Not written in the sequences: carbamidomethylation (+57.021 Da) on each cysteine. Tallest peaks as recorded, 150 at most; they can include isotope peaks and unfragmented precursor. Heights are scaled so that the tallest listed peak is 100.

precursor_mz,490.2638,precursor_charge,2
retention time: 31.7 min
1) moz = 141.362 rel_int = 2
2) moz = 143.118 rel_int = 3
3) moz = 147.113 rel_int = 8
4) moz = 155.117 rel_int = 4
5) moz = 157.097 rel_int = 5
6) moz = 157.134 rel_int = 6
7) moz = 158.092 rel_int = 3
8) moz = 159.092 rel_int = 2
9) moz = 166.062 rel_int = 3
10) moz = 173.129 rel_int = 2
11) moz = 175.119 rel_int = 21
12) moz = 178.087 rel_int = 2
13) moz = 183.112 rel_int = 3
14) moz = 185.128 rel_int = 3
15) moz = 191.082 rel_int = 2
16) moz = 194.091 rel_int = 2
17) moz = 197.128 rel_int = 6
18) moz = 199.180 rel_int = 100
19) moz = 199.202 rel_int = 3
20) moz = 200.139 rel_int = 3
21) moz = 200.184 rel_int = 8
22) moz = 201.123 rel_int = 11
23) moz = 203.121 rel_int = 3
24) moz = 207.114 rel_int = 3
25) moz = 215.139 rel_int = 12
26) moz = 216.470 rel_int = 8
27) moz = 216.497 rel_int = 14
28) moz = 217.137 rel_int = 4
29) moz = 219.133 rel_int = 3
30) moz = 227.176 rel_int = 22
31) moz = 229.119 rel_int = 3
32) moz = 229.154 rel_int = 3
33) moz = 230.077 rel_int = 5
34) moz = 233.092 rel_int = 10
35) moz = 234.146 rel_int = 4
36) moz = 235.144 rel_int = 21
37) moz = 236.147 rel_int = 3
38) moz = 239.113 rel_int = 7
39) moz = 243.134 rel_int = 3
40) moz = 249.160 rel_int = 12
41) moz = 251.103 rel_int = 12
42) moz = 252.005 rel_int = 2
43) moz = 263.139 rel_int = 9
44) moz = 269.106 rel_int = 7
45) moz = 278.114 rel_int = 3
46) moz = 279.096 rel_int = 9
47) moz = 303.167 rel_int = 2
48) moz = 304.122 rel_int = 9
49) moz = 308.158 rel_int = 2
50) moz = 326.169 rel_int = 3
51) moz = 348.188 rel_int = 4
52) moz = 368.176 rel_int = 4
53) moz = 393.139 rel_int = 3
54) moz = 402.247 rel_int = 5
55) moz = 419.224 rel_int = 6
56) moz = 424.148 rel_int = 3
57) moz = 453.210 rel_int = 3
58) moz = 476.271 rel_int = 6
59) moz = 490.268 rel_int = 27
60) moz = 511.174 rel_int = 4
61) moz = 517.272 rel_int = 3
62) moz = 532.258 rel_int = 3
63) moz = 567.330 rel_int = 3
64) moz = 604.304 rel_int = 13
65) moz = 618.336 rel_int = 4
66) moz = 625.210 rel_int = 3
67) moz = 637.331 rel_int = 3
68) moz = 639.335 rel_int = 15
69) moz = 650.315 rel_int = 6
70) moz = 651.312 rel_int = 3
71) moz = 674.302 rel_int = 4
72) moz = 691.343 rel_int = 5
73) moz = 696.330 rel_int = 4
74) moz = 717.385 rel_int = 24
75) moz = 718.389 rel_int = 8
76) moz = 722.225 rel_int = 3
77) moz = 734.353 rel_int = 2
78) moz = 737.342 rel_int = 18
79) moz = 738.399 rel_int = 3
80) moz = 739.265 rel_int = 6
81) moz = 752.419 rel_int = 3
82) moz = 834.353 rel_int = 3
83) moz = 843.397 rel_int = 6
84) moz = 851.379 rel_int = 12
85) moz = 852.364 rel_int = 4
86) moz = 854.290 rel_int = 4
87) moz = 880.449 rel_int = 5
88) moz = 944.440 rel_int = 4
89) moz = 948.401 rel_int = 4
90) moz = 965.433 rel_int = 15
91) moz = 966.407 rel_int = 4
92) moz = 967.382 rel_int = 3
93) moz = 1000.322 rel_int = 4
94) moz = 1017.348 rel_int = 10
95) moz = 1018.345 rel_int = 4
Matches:
- VYLSDNIR | very strong, 98%
Precursor mass error: -0.4 ppm | Explained intensity: 17% | Bond coverage: 6 of 7 | Observed mass: 978.513 Da
Peak assignments: 717.385 [y_6], 175.119 [y_1], 235.144 [a_2], 604.304 [y_5], 263.139 [b_2], 718.389 [y_6 M+1], 402.247 [y_3], 880.449 [y_7], 158.092 [y_1-NH3], 517.272 [y_4], 236.147 [a_2 M+1]

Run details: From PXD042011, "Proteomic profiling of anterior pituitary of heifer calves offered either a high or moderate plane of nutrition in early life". Taxon: Bos taurus. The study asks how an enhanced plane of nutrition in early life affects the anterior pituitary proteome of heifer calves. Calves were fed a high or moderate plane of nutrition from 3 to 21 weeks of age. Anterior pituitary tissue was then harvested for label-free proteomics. The sample: material: anterior pituitary; time: 21 weeks of age. Digestion was done with trypsin. How were the spectra acquired? On Q Exactive HF, using HCD.